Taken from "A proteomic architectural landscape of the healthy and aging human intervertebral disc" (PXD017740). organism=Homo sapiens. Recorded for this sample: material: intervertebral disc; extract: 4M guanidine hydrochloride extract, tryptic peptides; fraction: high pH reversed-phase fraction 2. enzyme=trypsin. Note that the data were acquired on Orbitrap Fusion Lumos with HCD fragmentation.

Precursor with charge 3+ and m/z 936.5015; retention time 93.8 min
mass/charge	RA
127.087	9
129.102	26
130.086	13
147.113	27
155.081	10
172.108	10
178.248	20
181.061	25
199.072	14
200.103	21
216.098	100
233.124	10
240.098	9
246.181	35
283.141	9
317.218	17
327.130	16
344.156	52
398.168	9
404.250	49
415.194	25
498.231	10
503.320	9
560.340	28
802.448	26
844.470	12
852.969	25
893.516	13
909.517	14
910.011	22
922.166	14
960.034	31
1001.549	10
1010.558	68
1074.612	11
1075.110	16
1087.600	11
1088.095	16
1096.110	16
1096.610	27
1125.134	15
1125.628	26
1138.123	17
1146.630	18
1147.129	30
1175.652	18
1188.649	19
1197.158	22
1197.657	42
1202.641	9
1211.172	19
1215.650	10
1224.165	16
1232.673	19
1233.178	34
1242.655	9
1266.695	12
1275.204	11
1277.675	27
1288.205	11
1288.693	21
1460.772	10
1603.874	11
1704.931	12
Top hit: SQQATTK(+43.01)TTLTGLRPGTEYGIGVSAVK 90%
Modifications: carbamylation on K7 | Formula: C120H203N35O42 | Calculated monoisotopic mass: 2806.4825 Da | Precursor error: +0.1 ppm | Matched intensity: 78% | Protein: Tenascin (TNC, P24821) | Residues: 943-969 | Protein's organism: Homo sapiens
What each peak is: b2+ = 216.098, y20++ = 1010.558, b3+ = 344.156, y4+ = 404.250, y23++ isotope = 1197.657, y2+ = 246.181, y24++ isotope = 1233.178, y19++ = 960.034, y22++ isotope = 1147.129, y6+ = 560.340, y1+ = 147.113, y13+ = 1277.675, y21++ isotope = 1096.610, y16++ = 802.448, y1-H2O+ = 129.102, b4+ = 415.194, y17++ = 852.969, y18++ isotope = 910.011, y23++ = 1197.158, QA internal = 200.103, y24++ = 1232.673, y23-NH3++ = 1188.649, y22++ = 1146.630, y3+ = 317.218, y22-NH3++ = 1138.123, b3-NH3+ = 327.130, y21++ = 1096.110, y21-NH3++ isotope = 1088.095, y24-NH3++ = 1224.165, b2-NH3+ = 199.072, y18++ = 909.517, y1-NH3+ = 130.086, y9+ = 893.516, y17+ = 1704.931, y16+ = 1603.874, y21-NH3++ = 1087.600, QA-CO internal = 172.108, y20-H2O++ = 1001.549, PG internal = 155.081, b5-H2O+ = 498.231, PG-CO internal = 127.087, b4-NH3+ = 398.168, y5+ = 503.320